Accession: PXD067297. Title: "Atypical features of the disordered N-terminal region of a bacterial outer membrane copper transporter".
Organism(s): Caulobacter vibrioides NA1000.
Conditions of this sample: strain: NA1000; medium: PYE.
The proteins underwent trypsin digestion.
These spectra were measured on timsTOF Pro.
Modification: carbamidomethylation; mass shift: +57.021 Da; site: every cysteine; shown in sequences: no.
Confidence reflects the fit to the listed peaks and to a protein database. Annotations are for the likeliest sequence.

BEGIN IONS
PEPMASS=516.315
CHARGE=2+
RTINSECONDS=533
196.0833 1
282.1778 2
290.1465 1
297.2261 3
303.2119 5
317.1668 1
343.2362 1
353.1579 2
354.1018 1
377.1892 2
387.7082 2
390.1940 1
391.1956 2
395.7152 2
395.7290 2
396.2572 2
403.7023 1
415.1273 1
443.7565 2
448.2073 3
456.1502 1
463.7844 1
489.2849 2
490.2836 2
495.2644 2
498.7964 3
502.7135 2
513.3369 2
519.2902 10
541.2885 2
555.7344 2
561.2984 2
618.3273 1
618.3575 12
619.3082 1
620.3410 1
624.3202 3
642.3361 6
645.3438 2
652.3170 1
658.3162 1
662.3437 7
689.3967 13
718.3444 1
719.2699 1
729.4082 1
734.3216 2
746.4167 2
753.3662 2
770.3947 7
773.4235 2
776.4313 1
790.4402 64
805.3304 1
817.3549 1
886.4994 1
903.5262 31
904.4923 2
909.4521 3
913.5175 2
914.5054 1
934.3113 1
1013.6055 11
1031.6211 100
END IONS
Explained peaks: [(303.2119, "y2"), (519.2902, "y4"), (618.3575, "y5"), (689.3967, "y6"), (790.4402, "y7"), (395.7290, "y7++"), (903.5262, "y8"), (343.2362, "b3"), (513.3369, "b5"), (729.4082, "b7"), (773.4235, "y7-NH3"), (886.4994, "y8-NH3"), (443.7565, "y8-NH3++"), (396.2572, "b4-H2O"), (1031.6211, "parent")]
ID: KITAVTDRK
Estimated probability: 99%
Chemical formula: C44H82N14O14; Share of listed intensity explained: 69%; Backbone bonds with an ion: 6 of 8; Protein match: Ribonuclease E (rne, A0A0H3CAR6); Position in protein: 199-207; Measured neutral mass: 1030.615 Da; Order not fixed by the main ion series: T6-D7, R8-K9